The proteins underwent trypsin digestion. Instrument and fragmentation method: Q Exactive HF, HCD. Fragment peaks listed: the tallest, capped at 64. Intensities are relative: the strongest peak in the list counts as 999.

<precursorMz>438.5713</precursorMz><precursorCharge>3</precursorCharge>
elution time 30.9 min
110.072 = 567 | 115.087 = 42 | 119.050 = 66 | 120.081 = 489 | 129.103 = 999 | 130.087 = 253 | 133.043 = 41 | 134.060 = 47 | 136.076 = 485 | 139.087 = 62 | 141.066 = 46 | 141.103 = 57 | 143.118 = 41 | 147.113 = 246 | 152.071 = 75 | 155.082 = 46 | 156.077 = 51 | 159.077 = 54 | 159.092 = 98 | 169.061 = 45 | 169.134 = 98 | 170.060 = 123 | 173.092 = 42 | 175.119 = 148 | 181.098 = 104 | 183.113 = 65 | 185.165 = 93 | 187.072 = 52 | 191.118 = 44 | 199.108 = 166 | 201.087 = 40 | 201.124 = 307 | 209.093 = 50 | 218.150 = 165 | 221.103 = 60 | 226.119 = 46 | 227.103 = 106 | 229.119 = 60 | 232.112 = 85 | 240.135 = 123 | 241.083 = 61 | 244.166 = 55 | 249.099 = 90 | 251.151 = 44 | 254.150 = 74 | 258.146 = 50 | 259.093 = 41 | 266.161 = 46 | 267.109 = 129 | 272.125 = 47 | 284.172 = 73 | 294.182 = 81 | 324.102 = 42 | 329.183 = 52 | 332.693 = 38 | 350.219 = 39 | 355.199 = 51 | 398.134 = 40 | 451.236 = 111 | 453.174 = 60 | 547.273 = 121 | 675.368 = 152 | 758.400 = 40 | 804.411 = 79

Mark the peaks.
y1-H2O = 129.103 | y1-NH3 = 130.087 | y1 = 147.113 | a2 = 159.077 | b2-H2O = 169.061 | b2 = 187.072 | y2-NH3 = 201.124 | y2 = 218.150 | y3-H2O = 329.183 | PEK internal = 355.199 | y8²⁺ = 451.236 | y5 = 547.273 | y6 = 675.368 | y7 = 804.411

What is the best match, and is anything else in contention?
{"EGILPEKAEEAK": "99%"}

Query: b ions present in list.
b2.